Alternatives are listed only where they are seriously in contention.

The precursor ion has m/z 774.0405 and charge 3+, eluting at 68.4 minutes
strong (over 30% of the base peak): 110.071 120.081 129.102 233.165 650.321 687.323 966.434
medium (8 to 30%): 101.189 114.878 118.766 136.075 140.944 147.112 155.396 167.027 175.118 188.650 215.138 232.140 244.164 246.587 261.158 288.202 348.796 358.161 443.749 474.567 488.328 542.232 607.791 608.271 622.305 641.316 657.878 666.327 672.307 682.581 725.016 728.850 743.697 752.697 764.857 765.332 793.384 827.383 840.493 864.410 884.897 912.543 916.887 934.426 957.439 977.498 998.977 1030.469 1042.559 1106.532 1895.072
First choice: FLKVDTDEEHELATQM[+15.9949]EIR
ID confidence: confident, 99%
Close rivals: none
PTMs: oxidation on M16
Chemical formula: C99H158N26O36S
Theoretical neutral mass: 2319.1053 Da
Precursor error: -2.4 ppm
Share of listed intensity explained: 47%
Measured neutral mass: 2319.100 Da
Identified fragments:
mz,ion
233.165,a2
966.434,y16(2+)
120.081,imm(F)
110.071,imm(H)
687.323,y17(3+)
175.118,y1
1030.469,y17(2+)
916.887,y15(2+)
1106.532,y9
977.498,y8
864.410,y7
793.384,y6
622.305,y10(2+)
607.791,b10(2+)
884.897,y15-64(2+)
288.202,y2
672.307,b11(2+)
728.850,b12(2+)
261.158,b2
957.439,y16-18(2+)
725.016,y18(3+)
488.328,b4

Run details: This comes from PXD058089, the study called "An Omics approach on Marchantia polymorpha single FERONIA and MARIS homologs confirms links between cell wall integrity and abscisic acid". Organism(s): Marchantia polymorpha. Sample details: run type: fraction series; material: thallus with rhizoids; pooled conditions: Tak-1, Tak-2, Mpfer-1, Mpmri-1; extract: strong cation exchange fractionation; fraction: SCX fraction 8. The proteins had been digested by trypsin. Acquisition: HCD on Q Exactive Plus.